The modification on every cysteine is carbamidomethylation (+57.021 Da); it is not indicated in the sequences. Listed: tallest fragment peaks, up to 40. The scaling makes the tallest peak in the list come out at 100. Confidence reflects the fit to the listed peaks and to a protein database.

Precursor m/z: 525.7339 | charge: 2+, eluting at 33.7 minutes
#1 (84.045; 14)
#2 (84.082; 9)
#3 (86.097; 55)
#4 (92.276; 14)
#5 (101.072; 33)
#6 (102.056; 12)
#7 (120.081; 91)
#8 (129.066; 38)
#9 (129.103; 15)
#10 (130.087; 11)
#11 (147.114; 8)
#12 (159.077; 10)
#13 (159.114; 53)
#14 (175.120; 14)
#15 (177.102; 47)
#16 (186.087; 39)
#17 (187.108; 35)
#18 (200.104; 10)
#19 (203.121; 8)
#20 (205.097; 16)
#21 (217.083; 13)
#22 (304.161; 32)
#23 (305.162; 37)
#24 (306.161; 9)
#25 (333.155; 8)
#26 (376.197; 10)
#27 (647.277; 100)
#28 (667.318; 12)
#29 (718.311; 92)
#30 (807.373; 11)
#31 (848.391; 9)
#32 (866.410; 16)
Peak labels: y6 647.277; y7 718.311; imm F 120.081; int GF-CO 177.102; b3 186.087; b2 129.066; a4 305.162; a2 101.072; y2 304.161; int GF 205.097; y1 175.120; imm E-H2O 84.045; imm E 102.056; b4 333.155
Best hit: GAGFAGGNDER
Posterior probability: 99%
Modifications: none; Elemental formula: C42H63N15O17; Error: +0.6 ppm; Intensity explained: 65%; Order not fixed by the main ion series: G1-A2, G6-D9

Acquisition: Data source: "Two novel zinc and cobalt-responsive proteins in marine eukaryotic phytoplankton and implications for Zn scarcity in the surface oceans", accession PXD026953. Sample conditions: organism: Thalassiosira pseudonana; strain: CCMP1335; material: whole cells; treatment: zinc added (no cobalt); time: log phase; medium: EDTA-buffered trace metal seawater medium. Protease used: trypsin. MS/MS acquired on Q Exactive.